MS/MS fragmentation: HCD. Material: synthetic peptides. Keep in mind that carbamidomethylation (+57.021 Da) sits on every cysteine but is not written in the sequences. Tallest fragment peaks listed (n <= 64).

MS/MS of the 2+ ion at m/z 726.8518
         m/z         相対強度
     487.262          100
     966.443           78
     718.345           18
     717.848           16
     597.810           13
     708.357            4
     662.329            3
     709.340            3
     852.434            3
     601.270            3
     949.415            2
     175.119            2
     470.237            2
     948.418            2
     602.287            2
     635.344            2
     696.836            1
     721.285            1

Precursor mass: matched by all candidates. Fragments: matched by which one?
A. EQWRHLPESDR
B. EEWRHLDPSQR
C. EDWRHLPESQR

Best fit: B
b and y ions matched in the spectrum: 2 for A, 8 for B and 2 for C.

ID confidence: secure, 99%
Ions assigned: y1 175.12, y4-NH3 470.24, y4 487.26, y9++ 597.81, b4 601.27, y5 602.29, y10++ 662.33, p-H2O++ 717.85, p-NH3++ 718.35, y7 852.43, b7-H2O 948.42, b7-NH3 949.42, b7 966.44